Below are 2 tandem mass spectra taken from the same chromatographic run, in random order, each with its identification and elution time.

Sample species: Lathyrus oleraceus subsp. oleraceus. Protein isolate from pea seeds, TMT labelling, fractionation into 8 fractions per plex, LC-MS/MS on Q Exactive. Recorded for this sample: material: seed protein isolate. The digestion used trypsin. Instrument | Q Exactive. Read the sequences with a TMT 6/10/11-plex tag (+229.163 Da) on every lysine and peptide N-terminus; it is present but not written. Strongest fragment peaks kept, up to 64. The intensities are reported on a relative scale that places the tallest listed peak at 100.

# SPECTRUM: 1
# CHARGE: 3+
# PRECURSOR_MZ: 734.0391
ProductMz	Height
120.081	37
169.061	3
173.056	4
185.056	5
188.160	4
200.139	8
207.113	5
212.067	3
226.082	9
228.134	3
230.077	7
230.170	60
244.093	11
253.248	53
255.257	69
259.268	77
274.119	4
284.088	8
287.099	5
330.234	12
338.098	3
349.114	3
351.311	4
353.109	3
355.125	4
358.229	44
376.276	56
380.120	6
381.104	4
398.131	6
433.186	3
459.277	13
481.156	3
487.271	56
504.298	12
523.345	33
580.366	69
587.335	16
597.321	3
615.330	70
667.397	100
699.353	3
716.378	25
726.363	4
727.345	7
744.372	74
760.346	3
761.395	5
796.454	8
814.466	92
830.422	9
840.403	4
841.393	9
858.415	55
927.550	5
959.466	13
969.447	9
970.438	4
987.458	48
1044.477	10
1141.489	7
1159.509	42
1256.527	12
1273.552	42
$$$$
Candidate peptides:
1. QEQENEGN[Deamidated]NIFSGFK: 0.95
2. QEQENEGNN[Deamidated]IFSGFK: 0.05
The peaks do not settle the modification site.
Annotation for the first candidate: 376.276 y1 | 523.345 y2 | 580.366 y3 | 667.397 y4 | 814.466 y5 | 927.550 y6 | 358.229 b1 | 487.271 b2 | 615.330 b3 | 744.372 b4 | 858.415 b5 | 987.458 b6 | 1044.477 b7 | 1159.509 b8 | 1273.552 b9 | 796.454 y5-H2O | 597.321 b3-H2O | 726.363 b4-H2O | 727.345 b4-NH3 | 840.403 b5-H2O | 841.393 b5-NH3 | 969.447 b6-H2O | 970.438 b6-NH3 | 1141.489 b8-H2O | 1256.527 b9-NH3 | 330.234 a1 | 459.277 a2 | 587.335 a3 | 716.378 a4 | 830.422 a5 | 959.466 a6 | 173.056 int. GN[Deamidated] | 200.139 int. NI-CO | 226.082 int. EN-H2O | 228.134 int. NI | 230.077 int. N[Deamidated]N | 244.093 int. EN | 287.099 int. GN[Deamidated]N | 120.081 immonium F | 230.170 intact tag
tR = 59.4 min

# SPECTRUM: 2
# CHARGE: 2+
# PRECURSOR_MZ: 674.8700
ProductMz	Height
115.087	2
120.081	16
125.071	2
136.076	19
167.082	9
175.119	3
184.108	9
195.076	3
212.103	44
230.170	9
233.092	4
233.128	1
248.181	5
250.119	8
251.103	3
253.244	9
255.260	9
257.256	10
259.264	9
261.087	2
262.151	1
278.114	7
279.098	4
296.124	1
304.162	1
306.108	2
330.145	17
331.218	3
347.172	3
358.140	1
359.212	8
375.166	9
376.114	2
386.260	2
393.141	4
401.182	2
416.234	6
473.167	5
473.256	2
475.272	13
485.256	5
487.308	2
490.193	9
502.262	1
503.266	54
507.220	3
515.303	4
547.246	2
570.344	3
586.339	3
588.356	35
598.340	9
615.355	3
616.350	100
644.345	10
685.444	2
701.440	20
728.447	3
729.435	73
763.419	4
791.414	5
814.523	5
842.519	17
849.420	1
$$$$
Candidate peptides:
1. EGSLLLPNYN: 0.99
Annotation: 296.124 y2 | 507.220 y4 | 359.212 b1 | 416.234 b2 | 503.266 b3 | 616.350 b4 | 729.435 b5 | 842.519 b6 | 278.114 y2-H2O | 279.098 y2-NH3 | 393.141 y3-NH3 | 490.193 y4-NH3 | 485.256 b3-H2O | 598.340 b4-H2O | 331.218 a1 | 475.272 a3 | 588.356 a4 | 701.440 a5 | 814.523 a6 | 184.108 int. PN-CO | 212.103 int. PN | 375.166 int. PNY | 136.076 immonium Y | 230.170 intact tag
tR = 66.2 min